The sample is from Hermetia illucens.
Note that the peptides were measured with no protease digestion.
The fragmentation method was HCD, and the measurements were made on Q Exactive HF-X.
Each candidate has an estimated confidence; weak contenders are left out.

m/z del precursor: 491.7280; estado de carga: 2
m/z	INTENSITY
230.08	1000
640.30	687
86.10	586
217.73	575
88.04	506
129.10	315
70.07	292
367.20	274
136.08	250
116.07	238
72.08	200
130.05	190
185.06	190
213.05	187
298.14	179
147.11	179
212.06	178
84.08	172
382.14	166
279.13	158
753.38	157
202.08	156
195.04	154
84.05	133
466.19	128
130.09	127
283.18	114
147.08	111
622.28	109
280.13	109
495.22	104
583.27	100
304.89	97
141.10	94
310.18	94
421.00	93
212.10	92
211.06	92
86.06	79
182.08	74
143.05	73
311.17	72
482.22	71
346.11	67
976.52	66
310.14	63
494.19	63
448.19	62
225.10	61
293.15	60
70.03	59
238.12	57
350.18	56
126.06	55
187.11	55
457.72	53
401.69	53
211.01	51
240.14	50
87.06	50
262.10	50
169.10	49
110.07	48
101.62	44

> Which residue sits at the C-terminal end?
That is lysine (K).

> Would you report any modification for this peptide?
No, none.

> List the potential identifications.
1) DNIGTDGYK (0.99)

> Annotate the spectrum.
* 84.08 = K-NH3 immonium
* 86.10 = L/I immonium
* 87.06 = N immonium
* 88.04 = a(1)
* 129.10 = y(1)-H2O
* 130.09 = y(1)-NH3
* 136.08 = Y immonium
* 147.11 = y(1)
* 202.08 = a(2)
* 212.06 = b(2)-H2O
* 213.05 = b(2)-NH3
* 230.08 = b(2)
* 293.15 = y(2)-NH3
* 310.18 = y(2)
* 350.18 = y(3)-NH3
* 367.20 = y(3)
* 482.22 = y(4)
* 583.27 = y(5)
* 622.28 = y(6)-H2O
* 640.30 = y(6)
* 753.38 = y(7)

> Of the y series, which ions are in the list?
y1, y2, y3, y4, y5, y6 and y7.

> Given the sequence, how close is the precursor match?
Error in ppm: +1.1 (calculated m/z 491.7274).

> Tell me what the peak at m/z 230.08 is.
What appears at m/z 230.08 is b(2), namely the first 2 residues (DN), charge 1+.